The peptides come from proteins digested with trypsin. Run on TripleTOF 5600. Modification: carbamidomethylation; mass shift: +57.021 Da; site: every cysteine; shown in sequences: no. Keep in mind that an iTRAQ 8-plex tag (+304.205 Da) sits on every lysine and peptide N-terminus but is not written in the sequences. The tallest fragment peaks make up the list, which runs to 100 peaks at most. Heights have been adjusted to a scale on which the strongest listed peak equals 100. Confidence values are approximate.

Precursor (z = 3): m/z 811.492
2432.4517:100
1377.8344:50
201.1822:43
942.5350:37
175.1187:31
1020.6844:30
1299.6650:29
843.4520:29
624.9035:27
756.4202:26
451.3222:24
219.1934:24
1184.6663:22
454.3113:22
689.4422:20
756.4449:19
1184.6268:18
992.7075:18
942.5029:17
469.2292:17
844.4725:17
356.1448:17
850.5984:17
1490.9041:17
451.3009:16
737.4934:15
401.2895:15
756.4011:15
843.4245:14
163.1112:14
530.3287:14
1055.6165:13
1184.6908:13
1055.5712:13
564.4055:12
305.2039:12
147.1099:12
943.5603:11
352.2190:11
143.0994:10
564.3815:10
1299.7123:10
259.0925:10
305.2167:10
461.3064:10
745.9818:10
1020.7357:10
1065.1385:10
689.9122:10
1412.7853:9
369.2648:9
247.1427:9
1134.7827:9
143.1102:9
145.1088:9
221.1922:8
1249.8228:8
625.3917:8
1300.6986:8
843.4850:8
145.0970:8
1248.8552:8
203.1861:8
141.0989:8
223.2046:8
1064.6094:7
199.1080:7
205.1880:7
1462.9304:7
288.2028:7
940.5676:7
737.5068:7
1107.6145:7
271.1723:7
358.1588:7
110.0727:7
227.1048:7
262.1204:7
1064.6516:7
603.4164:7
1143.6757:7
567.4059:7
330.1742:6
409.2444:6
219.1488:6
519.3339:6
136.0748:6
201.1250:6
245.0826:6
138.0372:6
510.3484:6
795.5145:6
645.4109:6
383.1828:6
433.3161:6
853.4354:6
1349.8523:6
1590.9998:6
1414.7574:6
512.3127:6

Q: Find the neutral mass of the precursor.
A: (m/z − 1.00728) × 3 = 2431.454 Da.

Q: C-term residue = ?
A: The residue is arginine (R).

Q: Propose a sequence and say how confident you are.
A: KLGLIDEIVSPEELLR
ID confidence: 0.99

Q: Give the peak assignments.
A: 175.12 y1 +R, 288.20 y2 +L, 401.29 y3 +L, 530.33 y4 +E, 756.42 y6 +PE, 843.45 y7 +S, 942.54 y8 +V, 1055.62 y9 +I, 1184.67 y10 +E, 1299.67 y11 +D, 1412.79 y12 +I, 737.51 b1 +K, 369.26 b1^2, 850.60 b2 +L, 454.31 b3^2 +G, 1020.68 b4 +L, 567.41 b5^2 +I, 624.90 b6^2 +D, 1377.83 b7 +E, 689.44 b7^2, 745.98 b8^2 +I, 795.51 b9^2 +V, 271.17 y2-NH3, 512.31 y4-H2O, 943.56 b12-NH3^2, 1064.61 b14-NH3^2, 992.71 a4, 2432.45 precursor, 356.14 int(PEE), 358.16 int(IDE), 469.23 int(PEEL)

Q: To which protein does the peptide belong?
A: Uncharacterized protein (Ahy_A05g023187, A0A445D2J9), residues 183 to 198 (not unique: other genes encoding it, 1).

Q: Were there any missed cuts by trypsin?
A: The chain stayed uncut after K1, which makes 1.